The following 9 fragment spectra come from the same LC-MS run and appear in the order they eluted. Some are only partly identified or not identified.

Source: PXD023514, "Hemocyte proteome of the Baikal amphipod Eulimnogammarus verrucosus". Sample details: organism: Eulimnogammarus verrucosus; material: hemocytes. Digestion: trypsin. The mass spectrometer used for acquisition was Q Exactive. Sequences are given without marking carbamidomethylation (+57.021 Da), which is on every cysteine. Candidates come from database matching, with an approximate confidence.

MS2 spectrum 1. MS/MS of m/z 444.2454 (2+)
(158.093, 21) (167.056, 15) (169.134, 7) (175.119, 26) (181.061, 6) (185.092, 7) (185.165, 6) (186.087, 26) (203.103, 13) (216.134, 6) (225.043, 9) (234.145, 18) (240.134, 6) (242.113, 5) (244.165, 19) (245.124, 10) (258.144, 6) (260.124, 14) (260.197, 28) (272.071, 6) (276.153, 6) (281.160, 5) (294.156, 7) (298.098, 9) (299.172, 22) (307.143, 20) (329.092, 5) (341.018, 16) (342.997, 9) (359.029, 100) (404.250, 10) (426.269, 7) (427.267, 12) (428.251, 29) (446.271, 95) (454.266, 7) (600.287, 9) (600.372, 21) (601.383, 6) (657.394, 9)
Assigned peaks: nothing assigned
Assignment: unassigned

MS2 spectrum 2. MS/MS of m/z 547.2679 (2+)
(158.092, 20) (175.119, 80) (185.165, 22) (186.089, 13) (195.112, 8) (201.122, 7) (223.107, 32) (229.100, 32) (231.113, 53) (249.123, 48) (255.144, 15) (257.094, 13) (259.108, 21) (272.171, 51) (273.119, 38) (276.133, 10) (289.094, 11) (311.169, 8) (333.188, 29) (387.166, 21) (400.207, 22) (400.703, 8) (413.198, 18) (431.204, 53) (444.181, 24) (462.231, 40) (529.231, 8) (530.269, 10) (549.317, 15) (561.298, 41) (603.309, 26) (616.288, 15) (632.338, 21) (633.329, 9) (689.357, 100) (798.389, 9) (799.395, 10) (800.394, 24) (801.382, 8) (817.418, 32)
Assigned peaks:
158.092	y1-NH3
175.119	y1
186.089	int QG
249.123	a2
259.108	b2-H2O
276.133	int FQ
333.188	y3
387.166	b3-H2O
400.207	y8-H2O^2
400.703	y8-NH3^2
444.181	b4-H2O
462.231	y4
561.298	y5
632.338	y6
689.357	y7
800.394	y8-NH3
817.418	y8
Assignment: EFQGAVESAR - confident
Precursor mass error: +1.2 ppm
Bonds covered: 7 of 9

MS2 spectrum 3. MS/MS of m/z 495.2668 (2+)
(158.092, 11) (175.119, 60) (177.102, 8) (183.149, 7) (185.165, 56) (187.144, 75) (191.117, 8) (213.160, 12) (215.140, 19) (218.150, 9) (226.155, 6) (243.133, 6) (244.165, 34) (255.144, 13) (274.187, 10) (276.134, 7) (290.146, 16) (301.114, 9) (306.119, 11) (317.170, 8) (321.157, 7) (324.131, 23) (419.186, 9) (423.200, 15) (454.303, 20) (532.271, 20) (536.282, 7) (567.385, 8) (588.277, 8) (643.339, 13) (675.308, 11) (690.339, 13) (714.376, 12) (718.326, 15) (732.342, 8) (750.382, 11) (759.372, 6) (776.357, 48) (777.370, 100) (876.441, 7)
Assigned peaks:
158.092	y1-NH3
175.119	y1
185.165	a2
213.160	b2
419.186	y3
532.271	y4
690.339	y6
777.370	y7
876.441	y8
Assignment: IVSSALDER - probable
Precursor mass error: +0.1 ppm
Bonds covered: 6 of 8

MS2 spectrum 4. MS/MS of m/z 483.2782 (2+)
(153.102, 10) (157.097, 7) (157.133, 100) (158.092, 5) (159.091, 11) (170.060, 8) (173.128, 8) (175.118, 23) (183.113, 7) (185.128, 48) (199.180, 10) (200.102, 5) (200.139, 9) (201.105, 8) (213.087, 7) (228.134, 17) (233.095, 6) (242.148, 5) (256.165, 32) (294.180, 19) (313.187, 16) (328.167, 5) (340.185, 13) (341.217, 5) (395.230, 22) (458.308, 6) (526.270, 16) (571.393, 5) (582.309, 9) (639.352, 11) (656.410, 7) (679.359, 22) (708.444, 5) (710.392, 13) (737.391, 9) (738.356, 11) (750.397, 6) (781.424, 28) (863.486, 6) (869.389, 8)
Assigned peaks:
157.133	a2
185.128	b2
233.095	int MT
256.165	b3
294.180	y2
395.230	y3
526.270	y4
639.352	y5
710.392	y6
781.424	y7
Assignment: ALAAIMTFK - probable
Precursor mass error: +0.3 ppm
Bonds covered: 6 of 8

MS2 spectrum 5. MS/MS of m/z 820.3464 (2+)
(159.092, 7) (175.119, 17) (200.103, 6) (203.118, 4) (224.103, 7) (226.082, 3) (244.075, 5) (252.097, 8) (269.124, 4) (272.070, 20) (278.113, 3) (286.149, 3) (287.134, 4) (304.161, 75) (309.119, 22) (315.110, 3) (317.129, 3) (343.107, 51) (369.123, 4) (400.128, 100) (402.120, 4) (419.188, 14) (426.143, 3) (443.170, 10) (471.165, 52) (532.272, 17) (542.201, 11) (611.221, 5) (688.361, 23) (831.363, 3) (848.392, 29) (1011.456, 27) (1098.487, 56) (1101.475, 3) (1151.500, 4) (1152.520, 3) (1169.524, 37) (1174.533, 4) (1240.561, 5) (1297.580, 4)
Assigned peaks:
175.119	y1
200.103	int AGA
244.075	a2
272.070	b2
286.149	y2-H2O
287.134	y2-NH3
304.161	y2
315.110	a3
317.129	int CGV
343.107	b3
400.128	b4
419.188	y3
443.170	a5
471.165	b5
532.272	y4
542.201	b6
611.221	b7-H2O
688.361	y6
831.363	y7-NH3
848.392	y7
1011.456	y8
1098.487	y9
1169.524	y10
1240.561	y11
1297.580	y12
Assignment: (-17.03)-QCAGAASYCGVLDER - confident
Precursor mass error: +1.0 ppm
Bonds covered: 12 of 14

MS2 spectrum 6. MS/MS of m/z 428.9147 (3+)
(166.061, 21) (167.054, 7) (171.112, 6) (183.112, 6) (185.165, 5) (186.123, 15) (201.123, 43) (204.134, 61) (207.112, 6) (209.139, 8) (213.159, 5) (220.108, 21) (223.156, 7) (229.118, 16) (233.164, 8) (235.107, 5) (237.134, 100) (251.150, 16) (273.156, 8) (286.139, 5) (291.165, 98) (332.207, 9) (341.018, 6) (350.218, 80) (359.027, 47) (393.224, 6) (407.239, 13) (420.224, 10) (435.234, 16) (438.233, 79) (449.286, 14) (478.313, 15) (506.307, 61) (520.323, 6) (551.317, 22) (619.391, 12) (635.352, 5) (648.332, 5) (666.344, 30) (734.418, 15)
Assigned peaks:
171.112	int GI
185.165	int LV-CO
186.123	y2-H2O
201.123	int ID-CO
204.134	y2
207.112	int FS-CO
209.139	a2
213.159	int LV
223.156	int HL-CO
229.118	int ID
235.107	int FS
237.134	b2
251.150	int HL
273.156	y3-H2O
286.139	int GID
291.165	y3
332.207	b3-H2O
350.218	b3
407.239	int HLVG
420.224	y4-H2O
438.233	y4
449.286	b4
478.313	a5
506.307	b5
551.317	y5
619.391	b6
648.332	y6-H2O
666.344	y6
734.418	b7
Assignment: VHLVGIDLFSGK - confident
Precursor mass error: -1.2 ppm
Bonds covered: 9 of 11

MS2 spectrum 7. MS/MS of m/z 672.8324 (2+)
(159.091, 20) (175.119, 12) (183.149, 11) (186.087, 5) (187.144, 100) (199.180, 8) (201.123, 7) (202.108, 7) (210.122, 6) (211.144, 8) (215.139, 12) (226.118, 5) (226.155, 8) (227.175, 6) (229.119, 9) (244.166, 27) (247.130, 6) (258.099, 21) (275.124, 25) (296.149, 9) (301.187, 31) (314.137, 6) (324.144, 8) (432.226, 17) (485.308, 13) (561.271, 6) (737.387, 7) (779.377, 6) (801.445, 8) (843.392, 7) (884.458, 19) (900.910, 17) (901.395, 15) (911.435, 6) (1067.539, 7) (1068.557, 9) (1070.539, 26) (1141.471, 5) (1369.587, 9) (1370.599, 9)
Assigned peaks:
159.091	immonium W
175.119	y1
247.130	a2
275.124	b2
737.387	y6
884.458	y7
1070.539	y8
Assignment: HHWFSLFNTR - probable
Precursor mass error: -1.6 ppm
Bonds covered: 4 of 9

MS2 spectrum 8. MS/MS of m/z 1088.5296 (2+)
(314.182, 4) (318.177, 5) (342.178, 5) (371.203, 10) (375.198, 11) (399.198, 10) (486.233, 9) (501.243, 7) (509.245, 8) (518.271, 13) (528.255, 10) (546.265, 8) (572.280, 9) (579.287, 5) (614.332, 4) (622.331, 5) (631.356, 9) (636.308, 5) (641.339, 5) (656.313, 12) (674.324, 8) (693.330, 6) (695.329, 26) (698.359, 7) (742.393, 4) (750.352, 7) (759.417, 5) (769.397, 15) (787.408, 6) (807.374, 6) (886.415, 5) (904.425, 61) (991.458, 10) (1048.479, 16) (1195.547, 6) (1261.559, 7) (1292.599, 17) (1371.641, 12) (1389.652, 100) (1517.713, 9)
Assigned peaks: nothing assigned
Assignment: none found

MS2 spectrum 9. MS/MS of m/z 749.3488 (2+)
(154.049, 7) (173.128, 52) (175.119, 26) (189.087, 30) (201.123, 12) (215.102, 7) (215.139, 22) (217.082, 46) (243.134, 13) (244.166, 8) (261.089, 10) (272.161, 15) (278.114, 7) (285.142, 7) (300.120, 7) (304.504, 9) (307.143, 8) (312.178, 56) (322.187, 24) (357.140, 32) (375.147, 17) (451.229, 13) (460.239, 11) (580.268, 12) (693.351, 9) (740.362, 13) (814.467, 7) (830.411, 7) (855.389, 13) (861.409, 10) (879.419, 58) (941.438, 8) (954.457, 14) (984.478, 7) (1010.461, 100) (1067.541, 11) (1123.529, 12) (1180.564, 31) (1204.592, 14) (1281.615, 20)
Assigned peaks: nothing assigned
Assignment: none found